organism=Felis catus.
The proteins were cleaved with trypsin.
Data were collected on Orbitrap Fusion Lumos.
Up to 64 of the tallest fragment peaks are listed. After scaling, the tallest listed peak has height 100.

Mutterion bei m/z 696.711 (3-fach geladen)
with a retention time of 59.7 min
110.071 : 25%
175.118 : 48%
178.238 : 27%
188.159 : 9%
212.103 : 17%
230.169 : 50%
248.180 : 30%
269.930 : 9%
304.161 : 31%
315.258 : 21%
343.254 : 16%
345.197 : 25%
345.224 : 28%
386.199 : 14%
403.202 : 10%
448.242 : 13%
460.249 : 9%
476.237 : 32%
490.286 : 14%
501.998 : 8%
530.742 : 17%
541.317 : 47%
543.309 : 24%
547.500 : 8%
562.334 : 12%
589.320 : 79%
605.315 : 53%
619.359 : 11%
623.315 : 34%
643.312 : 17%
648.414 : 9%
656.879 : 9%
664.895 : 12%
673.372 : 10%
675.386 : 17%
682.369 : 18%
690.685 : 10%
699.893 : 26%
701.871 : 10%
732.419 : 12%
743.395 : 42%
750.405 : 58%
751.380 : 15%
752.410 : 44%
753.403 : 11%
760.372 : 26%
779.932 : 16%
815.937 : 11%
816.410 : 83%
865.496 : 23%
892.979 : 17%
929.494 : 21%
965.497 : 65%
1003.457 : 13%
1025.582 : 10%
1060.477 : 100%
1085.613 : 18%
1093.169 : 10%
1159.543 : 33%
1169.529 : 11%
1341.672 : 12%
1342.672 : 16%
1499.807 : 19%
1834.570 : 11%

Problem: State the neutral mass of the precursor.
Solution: M = (m/z − 1.00728) × 3 = 2087.111 Da.

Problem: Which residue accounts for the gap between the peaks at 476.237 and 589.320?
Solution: Measured gap 113.083 versus residue mass 113.084: a match to leucine or isoleucine (L/I).

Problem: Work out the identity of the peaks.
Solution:
mz,ion
175.118,y1
304.161,y2
1085.613,y7
543.309,y7^2
673.372,y9^2
1499.807,y11
750.405,y11^2
345.197,b1
476.237,b2
589.320,b3
743.395,b5
779.932,b10^2
892.979,b12^2
448.242,a2
230.169,intact tag

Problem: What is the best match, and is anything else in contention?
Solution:
  (+229.16)-DMLPGPYPK(+229.16)TPEER, near certain

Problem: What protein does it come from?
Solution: Complex I-ASHI (NMRK1, A0ABI7YWV1), residues 80 to 93.

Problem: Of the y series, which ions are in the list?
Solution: y1, y2, y7, y9 and y11.